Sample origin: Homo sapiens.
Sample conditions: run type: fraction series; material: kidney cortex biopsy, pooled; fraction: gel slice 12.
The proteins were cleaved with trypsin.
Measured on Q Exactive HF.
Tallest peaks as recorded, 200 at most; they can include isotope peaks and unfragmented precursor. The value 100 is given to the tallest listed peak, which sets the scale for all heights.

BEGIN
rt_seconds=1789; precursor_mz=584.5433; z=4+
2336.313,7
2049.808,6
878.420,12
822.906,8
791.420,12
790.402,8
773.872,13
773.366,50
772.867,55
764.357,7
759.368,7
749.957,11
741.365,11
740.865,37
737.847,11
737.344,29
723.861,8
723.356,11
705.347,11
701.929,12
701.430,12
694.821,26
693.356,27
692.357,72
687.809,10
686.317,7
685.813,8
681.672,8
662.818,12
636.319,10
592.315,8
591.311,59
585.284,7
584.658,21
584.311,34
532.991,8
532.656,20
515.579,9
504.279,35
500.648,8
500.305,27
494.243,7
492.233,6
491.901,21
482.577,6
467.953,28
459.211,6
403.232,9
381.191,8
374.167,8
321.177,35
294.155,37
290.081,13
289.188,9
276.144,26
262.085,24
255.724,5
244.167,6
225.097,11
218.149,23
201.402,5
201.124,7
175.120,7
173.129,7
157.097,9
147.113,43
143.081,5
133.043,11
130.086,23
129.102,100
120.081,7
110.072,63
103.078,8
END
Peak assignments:
147.11 y1 +K
218.15 y2 +A
289.19 y3 +A
403.23 y4 +N
504.28 y5 +T
591.31 y6 +S
692.36 y7 +T
791.42 y8 +V
157.10 b2 +GV
294.16 b3 +H
381.19 b4 +S
687.81 b12^2
737.34 b13^2 +V
491.90 b13^3
772.87 b14^2 +A
515.58 b14^3
130.09 y1-17
201.12 y2-17
276.14 b3-18
764.36 b14-17^2
129.10 a2
143.08 int. AA
225.10 int. HS
374.17 int. STNA
110.07 imm H
120.08 imm F
492.23 b13^3 iso1
592.32 y6 iso1
693.36 y7 iso1
737.85 b13^2 iso1
773.37 b14^2 iso1
773.87 b14^2 iso2
ID: GVHSGKM[+15.9949]DENRFVAVTSTNAAK
How sure: confident
Modifications: oxidation on M7; Formula: C97H159N31O34S; Theoretical neutral mass: 2334.1386 Da; Precursor error: +2.3 ppm; Matched intensity: 61%; Cleavages seen: 13 of 21; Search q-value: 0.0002; From protein: Dihydropyrimidinase (DPYS, Q14117); Location: 363-384; Neutral mass: 2334.144 Da